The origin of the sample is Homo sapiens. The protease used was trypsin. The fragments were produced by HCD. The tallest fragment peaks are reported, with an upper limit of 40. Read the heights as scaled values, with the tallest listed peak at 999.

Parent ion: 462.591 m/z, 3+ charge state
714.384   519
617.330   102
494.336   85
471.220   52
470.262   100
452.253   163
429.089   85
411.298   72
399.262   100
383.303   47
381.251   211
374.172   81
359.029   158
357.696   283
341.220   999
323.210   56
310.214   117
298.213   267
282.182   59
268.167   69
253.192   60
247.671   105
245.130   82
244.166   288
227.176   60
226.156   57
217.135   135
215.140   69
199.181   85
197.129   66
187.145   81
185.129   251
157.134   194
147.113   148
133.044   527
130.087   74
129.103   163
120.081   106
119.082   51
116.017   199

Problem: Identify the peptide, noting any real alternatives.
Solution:
* IAILTC(cam)PFEPPK: 99%

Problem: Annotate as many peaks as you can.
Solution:
y3: 341.22
Imm-C(cam): 133.04
y6: 714.38
y2: 244.17
y6++: 357.70
b3: 298.21
b2: 185.13
a2: 157.13
y4-H2O: 452.25
y1-H2O: 129.10
y1: 147.11
internal-PF-CO: 217.14
Imm-F: 120.08
y5: 617.33
internal-AILT: 399.26
y4: 470.26
internal-IL-CO: 199.18
b5-H2O: 494.34
internal-PF: 245.13
internal-LT-CO: 187.15
internal-PFE: 374.17
y1-NH3: 130.09
b4: 411.30
internal-LT: 215.14
internal-LT-H2O: 197.13
internal-IL: 227.18
y2-H2O: 226.16
y3-H2O: 323.21
a4: 383.30

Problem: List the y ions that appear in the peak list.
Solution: y1, y2, y3, y4, y5 and y6.

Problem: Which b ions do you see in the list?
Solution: b2, b3 and b4.